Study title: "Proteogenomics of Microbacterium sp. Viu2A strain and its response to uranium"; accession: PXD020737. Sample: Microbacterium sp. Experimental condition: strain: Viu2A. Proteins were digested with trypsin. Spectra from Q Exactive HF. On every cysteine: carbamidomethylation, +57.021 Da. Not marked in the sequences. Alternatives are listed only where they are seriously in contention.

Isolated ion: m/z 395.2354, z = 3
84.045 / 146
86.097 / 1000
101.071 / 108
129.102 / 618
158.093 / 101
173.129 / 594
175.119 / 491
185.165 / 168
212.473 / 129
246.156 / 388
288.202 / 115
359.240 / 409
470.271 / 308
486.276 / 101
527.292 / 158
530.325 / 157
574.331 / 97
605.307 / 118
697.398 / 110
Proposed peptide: LVRVDGGQLAR [99%]
Modifications: none
Molecular formula: C50H90N18O15
Monoisotopic mass: 1182.6833 Da
Mass error: +0.9 ppm
Matched intensity: 66%
Bonds covered: 5 of 10
Observed mass: 1182.684 Da
Residues the ladder does not order: L1-V2, R3-G7
Ions assigned: Imm-Q-NH3 (84.045) | Imm-L/I (86.097) | Imm-Q (101.071) | y1-NH3 (158.093) | y1 (175.119) | a2 (185.165) | y2 (246.156) | y3 (359.240) | y4-NH3 (470.271) | y9²⁺ (486.276) | y5-NH3 (527.292) | b7 (697.398)